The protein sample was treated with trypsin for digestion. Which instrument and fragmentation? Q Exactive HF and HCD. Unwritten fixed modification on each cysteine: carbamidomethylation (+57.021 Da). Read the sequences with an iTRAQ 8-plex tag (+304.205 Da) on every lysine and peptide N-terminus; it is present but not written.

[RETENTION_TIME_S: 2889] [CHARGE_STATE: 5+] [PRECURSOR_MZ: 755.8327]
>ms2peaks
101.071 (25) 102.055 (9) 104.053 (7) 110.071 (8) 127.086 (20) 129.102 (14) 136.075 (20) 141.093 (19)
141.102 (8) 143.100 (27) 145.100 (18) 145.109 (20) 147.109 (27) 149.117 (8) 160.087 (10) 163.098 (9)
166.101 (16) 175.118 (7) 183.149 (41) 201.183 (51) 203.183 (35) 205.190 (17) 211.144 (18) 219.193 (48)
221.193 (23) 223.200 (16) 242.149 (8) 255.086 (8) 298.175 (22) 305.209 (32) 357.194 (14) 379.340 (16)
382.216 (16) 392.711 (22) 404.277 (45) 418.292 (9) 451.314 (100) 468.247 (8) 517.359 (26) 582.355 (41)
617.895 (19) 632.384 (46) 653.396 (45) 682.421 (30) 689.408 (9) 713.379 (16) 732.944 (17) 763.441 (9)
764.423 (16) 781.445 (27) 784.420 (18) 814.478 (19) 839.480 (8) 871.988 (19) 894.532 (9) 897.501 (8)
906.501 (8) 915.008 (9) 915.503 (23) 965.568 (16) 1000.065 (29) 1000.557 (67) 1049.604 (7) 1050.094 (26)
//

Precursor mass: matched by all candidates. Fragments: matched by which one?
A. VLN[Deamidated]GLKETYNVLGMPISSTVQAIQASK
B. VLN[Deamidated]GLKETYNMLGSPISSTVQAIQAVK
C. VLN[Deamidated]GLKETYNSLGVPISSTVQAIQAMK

Best fit: C

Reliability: very strong, 99%
Peak identities: 101.071 imm. Q | 102.055 imm. E | 104.053 imm. M | 136.075 imm. Y | 298.175 PIS internal | 305.209 cleaved tag | 404.277 b1 | 451.314 y1 | 517.359 b2 | 582.355 y2 | 617.895 b6(2+) | 632.384 b3 | 653.396 y3 | 682.421 b7(2+) | 689.408 b4 | 732.944 b8(2+) | 763.441 y4-H2O | 764.423 y4-NH3 | 781.445 y4 | 814.478 b9(2+) | 839.480 y13(2+) | 894.532 y5 | 906.501 b11-NH3(2+) | 915.008 b11(2+) | 965.568 y6 | 1000.065 b13(2+) | 1049.604 b14(2+)